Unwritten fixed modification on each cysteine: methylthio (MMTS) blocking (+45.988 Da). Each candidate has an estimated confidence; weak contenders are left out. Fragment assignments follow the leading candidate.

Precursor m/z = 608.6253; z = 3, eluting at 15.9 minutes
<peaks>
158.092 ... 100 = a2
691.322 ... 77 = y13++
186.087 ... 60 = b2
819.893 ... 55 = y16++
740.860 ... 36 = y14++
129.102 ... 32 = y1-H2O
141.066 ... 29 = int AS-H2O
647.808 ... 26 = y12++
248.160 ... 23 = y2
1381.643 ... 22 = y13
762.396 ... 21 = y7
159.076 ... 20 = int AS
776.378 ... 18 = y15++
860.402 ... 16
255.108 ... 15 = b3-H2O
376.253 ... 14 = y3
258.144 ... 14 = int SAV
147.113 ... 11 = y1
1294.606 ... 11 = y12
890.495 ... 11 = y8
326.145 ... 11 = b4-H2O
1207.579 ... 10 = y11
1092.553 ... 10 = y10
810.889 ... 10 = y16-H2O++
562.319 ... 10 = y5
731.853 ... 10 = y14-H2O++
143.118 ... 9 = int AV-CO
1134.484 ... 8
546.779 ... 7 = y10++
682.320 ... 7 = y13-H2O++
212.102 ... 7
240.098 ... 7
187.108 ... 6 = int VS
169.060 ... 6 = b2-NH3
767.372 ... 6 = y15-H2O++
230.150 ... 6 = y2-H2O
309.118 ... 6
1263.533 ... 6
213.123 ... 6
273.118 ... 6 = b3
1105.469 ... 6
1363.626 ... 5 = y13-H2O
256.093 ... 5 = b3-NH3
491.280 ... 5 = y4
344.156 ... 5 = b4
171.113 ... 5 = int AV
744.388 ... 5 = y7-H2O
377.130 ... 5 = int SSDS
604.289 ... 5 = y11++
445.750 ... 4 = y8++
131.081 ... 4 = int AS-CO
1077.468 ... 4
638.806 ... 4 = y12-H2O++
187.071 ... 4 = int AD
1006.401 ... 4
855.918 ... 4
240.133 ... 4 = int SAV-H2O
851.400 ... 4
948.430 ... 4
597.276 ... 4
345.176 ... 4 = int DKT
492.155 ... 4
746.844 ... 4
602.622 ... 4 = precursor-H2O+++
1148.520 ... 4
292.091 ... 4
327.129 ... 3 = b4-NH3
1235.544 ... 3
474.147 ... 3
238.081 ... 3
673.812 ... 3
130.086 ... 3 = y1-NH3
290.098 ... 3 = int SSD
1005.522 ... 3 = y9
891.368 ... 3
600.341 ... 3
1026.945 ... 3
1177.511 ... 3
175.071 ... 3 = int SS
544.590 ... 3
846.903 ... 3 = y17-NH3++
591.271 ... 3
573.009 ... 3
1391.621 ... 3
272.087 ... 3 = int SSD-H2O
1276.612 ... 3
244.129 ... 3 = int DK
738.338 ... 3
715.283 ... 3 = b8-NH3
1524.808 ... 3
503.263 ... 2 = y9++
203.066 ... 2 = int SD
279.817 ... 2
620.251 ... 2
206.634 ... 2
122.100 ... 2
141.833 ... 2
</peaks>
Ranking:
1. NASAVSSDSDKAEADKTK 99%
Mass error: -0.2 ppm | Matched intensity: 84% | Cleavages seen: 15 of 17 | Protein: Clu domain-containing protein (Mp_6g08800, A0AAF6BQ08) | Residues: 942-959 | Protein's organism: Marchantia polymorpha | Observed mass: 1822.854 Da | Stretches of unproven order: N1-A2, A12-E13

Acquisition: Source species: Marchantia polymorpha. Peptides were produced with trypsin as the protease. The instrument was Orbitrap Exploris 480, and the fragmentation method was HCD.